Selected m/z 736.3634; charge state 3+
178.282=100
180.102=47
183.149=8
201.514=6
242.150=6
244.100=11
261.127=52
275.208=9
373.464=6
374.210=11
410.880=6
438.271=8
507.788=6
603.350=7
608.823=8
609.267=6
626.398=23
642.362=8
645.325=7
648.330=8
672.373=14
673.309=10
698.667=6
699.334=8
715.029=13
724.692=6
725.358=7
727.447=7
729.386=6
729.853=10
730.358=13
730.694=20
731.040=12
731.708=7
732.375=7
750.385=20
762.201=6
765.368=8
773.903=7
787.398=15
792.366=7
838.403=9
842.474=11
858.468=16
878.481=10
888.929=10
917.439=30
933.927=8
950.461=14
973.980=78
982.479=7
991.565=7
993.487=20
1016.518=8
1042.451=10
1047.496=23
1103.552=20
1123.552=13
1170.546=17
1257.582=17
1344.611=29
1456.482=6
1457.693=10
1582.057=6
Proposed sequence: IM[Oxidation]LGTFALSSGYYDAYYKK, probability 0.99
PTMs: oxidation on M2; Calculated mass: 2206.0656 Da; Explained intensity: 46%; Cleavages seen: 14 of 18; From protein: Glutamyl-tRNA(Gln) amidotransferase subunit A (gatA, O06491); Location: 359-377; Protein's organism: Bacillus subtilis; Measured neutral mass: 2206.068 Da
What each peak is:
mz,ion
261.127,b(2)
275.208,y(2)
374.210,b(3)
438.271,y(3)
672.373,y(5)
698.667,y(18)(3+)
715.029,prec-64(3+)
730.358,prec-18(3+)
730.694,prec-18(3+) isotope
732.375,b(7)-18
750.385,b(7)
787.398,y(6)
838.403,y(14)(2+)
888.929,y(15)(2+)
917.439,y(16)(2+)
950.461,y(7)
973.980,y(17)(2+)
1047.496,y(18)(2+)
1170.546,y(9)
1257.582,y(10)
1344.611,y(11)
1457.693,y(12)

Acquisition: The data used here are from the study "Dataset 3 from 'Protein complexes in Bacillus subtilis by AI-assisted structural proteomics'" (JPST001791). Taxon: Bacillus subtilis subsp. subtilis str. 168. Sample conditions: strain: 168; material: cells, soluble proteome; treatment: in-cell crosslinking with DSSO; extract: crosslinked peptides enriched by cation exchange and size exclusion chromatography. Enzyme: trypsin. Instrument = Orbitrap Fusion Lumos.